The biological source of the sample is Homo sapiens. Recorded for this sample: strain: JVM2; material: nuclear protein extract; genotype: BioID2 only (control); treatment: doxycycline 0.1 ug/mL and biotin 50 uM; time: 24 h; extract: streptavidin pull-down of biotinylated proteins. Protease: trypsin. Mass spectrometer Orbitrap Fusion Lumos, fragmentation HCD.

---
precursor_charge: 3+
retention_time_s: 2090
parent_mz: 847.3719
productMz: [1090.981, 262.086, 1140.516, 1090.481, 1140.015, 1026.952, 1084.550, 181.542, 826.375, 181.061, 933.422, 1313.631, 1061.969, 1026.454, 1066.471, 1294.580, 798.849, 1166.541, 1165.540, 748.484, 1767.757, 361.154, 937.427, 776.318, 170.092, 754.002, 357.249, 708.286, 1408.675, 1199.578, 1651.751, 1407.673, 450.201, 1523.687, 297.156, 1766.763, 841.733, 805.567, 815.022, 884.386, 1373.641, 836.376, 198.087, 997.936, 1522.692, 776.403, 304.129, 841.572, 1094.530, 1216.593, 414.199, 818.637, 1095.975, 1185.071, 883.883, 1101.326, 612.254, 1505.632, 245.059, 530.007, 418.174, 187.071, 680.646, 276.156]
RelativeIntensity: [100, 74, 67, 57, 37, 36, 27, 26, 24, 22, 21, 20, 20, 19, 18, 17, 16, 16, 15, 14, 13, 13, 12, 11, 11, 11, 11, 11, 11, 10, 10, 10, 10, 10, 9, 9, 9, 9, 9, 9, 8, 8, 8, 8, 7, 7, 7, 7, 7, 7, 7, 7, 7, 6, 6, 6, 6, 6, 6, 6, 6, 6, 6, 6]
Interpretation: NM[Oxidation]VGAGEVDEDLEVETKEEC[Propionamide]EK (0.90)
Modifications: oxidation on M2 and propionamide on C20 | Share of listed intensity explained: 69% | Bonds covered: 18 of 21 | Source protein: Splicing factor 45 (RBM17, Q96I25) | Position in protein: 311-332 | Taxon: Homo sapiens | Observed mass: 2539.094 Da
Identified fragments: y19^2 13C = 1090.981; b2 = 262.086; y20^2 13C = 1140.516; y19^2 = 1090.481; y20^2 = 1140.015; y17^2 13C = 1026.952; y13^2 = 826.375; y15^2 = 933.422; y18^2 = 1061.969; y17^2 = 1026.454; y8 = 1066.471; y10 = 1294.580; y9 13C = 1166.541; y9 = 1165.540; y14 13C = 1767.757; b3 = 361.154; y7 = 937.427; y5 = 708.286; y11 13C = 1408.675; y11 = 1407.673; y3 = 450.201; y12 13C = 1523.687; b3-64 = 297.156; y14 = 1766.763; y14^2 13C = 884.386; y6 = 836.376; b2-64 = 198.087; y16^2 = 997.936; y12 = 1522.692; y14^2 = 883.883; b2-17 = 245.059; b4 = 418.174; int(GE) = 187.071; y2 = 276.156